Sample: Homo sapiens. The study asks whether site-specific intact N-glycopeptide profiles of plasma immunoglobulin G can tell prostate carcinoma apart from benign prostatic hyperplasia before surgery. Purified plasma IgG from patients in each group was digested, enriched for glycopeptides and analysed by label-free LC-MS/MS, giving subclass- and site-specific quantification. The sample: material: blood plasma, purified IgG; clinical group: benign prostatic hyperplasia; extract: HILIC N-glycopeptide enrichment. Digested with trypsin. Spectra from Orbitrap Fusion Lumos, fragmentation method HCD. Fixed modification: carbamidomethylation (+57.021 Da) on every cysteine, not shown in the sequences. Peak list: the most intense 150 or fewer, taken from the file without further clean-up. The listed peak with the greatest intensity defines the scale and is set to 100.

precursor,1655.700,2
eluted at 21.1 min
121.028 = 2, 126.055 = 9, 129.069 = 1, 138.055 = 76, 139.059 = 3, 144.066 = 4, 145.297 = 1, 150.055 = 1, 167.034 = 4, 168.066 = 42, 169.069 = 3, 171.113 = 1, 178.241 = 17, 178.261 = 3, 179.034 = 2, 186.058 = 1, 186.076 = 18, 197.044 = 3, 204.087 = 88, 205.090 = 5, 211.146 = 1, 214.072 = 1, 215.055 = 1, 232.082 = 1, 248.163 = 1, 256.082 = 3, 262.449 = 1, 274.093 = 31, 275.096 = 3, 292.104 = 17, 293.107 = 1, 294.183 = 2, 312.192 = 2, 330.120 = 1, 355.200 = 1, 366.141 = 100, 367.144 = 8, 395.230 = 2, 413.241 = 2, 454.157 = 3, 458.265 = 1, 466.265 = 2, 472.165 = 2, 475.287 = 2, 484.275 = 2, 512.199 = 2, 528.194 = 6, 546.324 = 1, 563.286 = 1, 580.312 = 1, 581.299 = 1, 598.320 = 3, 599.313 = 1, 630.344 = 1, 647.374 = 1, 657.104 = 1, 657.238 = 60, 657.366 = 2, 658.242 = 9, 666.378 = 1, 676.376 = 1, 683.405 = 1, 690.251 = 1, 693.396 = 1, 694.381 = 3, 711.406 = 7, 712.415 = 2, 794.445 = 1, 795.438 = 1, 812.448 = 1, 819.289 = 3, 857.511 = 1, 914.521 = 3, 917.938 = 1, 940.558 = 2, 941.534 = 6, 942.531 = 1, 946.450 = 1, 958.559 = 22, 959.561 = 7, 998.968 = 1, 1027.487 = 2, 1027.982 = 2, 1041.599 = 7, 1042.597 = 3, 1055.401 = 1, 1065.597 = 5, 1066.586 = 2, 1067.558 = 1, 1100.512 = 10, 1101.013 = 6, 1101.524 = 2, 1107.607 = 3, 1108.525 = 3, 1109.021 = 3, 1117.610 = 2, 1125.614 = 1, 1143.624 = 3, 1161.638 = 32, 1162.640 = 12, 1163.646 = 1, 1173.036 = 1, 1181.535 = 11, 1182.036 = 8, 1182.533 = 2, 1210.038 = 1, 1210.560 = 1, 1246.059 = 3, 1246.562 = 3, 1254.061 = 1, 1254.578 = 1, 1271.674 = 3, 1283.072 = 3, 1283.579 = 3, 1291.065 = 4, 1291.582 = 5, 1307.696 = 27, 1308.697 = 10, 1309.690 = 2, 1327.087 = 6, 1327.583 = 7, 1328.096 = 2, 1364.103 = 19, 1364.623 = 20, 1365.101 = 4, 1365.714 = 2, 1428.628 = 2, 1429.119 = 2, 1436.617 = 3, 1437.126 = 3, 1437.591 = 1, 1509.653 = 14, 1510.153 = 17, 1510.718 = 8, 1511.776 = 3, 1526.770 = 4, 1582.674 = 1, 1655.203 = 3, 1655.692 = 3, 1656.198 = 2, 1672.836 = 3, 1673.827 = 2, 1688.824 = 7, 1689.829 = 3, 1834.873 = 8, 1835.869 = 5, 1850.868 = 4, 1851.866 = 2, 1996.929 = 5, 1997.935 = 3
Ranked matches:
* TPLTAN(HexNAc4Hex5Fuc1NeuAc2)ITK isolated at M+1: fairly confident, 90%
PTMs: an N-glycan of composition HexNAc4Hex5Fuc1NeuAc2 on N6 | Elemental formula: C132H221N17O79 | Calculated mass: 3308.3799 Da | Intensity explained: 67% | Bonds covered: 7 of 8 | Observed mass: 3309.385 Da (M+1 peak)
Annotation:
mz,ion
475.287,y4
546.324,y5
857.511,y8
312.192,b3
413.241,b4
484.275,b5
598.320,b6
711.406,b7
812.448,b8
630.344,y6-NH3
294.183,b3-H2O
395.230,b4-H2O
466.265,b5-H2O
580.312,b6-H2O
581.299,b6-NH3
693.396,b7-H2O
694.381,b7-NH3
794.445,b8-H2O
683.405,a7
138.055,oxonium HexNAc fragment
144.066,oxonium HexNAc fragment
168.066,oxonium HexNAc-2H2O
186.076,oxonium HexNAc-H2O
204.087,oxonium HexNAc
274.093,oxonium NeuAc-H2O
292.104,oxonium NeuAc
366.141,oxonium HexHexNAc
512.199,oxonium HexHexNAcFuc
528.194,oxonium Hex2HexNAc
657.238,oxonium HexHexNAcNeuAc
958.559,Y0
1161.638,Y1
1307.696,Y1+Fuc
1526.770,Y3
1688.824,Y4
1850.868,Y5
1655.203,p^2
211.146,internal-PL
139.059,oxonium HexNAc fragment isotope
169.069,oxonium HexNAc-2H2O isotope
205.090,oxonium HexNAc isotope
275.096,oxonium NeuAc-H2O isotope
293.107,oxonium NeuAc isotope
367.144,oxonium HexHexNAc isotope
658.242,oxonium HexHexNAcNeuAc isotope
712.415,b7 isotope
959.561,Y0 isotope
1162.640,Y1 isotope
1163.646,Y1 2nd isotope
1308.697,Y1+Fuc isotope
1309.690,Y1+Fuc 2nd isotope
1655.692,p^2 isotope
1656.198,p^2 2nd isotope
1689.829,Y4 isotope
1851.866,Y5 isotope